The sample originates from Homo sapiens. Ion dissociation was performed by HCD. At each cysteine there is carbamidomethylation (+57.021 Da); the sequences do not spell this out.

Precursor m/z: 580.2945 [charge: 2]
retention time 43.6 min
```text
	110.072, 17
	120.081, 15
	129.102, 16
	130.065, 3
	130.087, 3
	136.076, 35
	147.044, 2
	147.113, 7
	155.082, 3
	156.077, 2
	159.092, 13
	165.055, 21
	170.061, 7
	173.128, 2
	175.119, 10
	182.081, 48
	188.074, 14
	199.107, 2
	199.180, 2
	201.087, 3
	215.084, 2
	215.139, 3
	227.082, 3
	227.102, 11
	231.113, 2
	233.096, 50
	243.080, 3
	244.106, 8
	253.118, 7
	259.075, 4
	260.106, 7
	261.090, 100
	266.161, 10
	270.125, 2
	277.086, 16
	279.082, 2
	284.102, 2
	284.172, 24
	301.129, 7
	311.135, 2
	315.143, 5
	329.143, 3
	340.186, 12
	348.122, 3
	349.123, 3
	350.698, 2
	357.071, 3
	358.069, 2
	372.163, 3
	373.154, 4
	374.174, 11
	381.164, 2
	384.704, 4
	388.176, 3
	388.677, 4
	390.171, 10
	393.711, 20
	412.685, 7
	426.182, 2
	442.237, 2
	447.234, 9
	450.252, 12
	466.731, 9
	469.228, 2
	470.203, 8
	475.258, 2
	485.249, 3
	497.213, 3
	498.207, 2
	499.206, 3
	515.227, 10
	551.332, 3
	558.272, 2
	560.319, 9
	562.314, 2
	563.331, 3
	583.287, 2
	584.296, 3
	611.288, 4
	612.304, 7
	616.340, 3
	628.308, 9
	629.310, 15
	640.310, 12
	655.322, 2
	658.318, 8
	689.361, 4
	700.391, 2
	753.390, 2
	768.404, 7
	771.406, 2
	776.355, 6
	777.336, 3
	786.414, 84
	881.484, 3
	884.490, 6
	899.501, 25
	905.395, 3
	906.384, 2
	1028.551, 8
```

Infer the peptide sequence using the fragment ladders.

At charge 2+, a precursor m/z of 580.2945 gives a neutral mass of 1158.574 Da.

y series read C-terminus first; origin at water plus a proton (19.018):
y1 147.113: +128.095 = K
y2 284.172: +137.059 = H
y3 447.234: +163.062 = Y
y4 560.319: +113.085 = L/I
y5 689.361: +129.042 = E
y6 786.414: +97.053 = P
y7 899.501: +113.087 = L/I
Delta mass, final y ion to intact peptide (MH+): 260.08 = possibly E + M

b series, read from the N-terminus, starting from a proton (1.007):
b2 261.090: +260.083 = possibly E + M
b3 374.174: +113.084 = L/I

Result: <260.083>LPELYHK, incomplete where a mass is shown. Leu and Ile weigh the same, so both are written L.

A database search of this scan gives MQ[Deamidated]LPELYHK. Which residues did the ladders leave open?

260.083 Da is MQ[Deamidated], whose residues add up to 260.083.
The peptide's calculated mass is 1158.574 Da.

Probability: 0.99
Marked peaks: H immonium = 110.07, y1-H2O = 129.10, y1-NH3 = 130.09, Y immonium = 136.08, y1 = 147.11, internal PE-CO = 199.11, internal PE = 227.10, a2 = 233.10, b2-H2O = 243.08, b2 = 261.09, y2-H2O = 266.16, y2 = 284.17, internal YH = 301.13, internal Q[Deamidated]LP = 340.19, b3 = 374.17, y6-H2O++ = 384.70, y6++ = 393.71, y3 = 447.23, y7++ = 450.25, internal Q[Deamidated]LPE = 469.23, y4 = 560.32, internal PELYH = 640.31, y5 = 689.36, y6-H2O = 768.40, y6 = 786.41, y7-H2O = 881.48, y7 = 899.50